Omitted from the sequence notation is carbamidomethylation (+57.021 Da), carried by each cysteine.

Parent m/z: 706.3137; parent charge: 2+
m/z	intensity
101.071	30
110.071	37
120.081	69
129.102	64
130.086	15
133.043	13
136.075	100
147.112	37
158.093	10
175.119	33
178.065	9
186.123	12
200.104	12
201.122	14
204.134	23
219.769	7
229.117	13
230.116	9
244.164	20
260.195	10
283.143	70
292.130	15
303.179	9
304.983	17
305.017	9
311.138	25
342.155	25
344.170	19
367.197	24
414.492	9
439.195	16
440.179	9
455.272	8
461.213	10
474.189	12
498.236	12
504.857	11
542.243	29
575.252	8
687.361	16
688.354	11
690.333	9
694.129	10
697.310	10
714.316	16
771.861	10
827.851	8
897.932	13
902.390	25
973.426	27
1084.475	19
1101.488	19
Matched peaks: y1 147.112, y2 204.134, y3 367.197, y4 498.236, y6 714.316, y8 902.390, y9 973.426, y10 1101.488, b2 311.138, b3 439.195, y1-18 129.102, y1-17 130.086, y2-18 186.123, y10-18^2 542.243, a2 283.143, p-18^2 697.310, int(QA) 200.104, int(YQ) 292.130, Imm-Q 101.071, Imm-F 120.081, Imm-Y 136.075
Interpretation: FYQASTSEMYGK - 99%
PTMs: none
Theoretical neutral mass: 1410.6126 Da
Precursor mass error: +0.2 ppm
Matched intensity: 61%
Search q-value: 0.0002
Neutral mass: 1410.613 Da

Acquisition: Enzyme used for proteolysis: trypsin. Spectra were acquired by HCD fragmentation; the instrument was Q Exactive HF-X.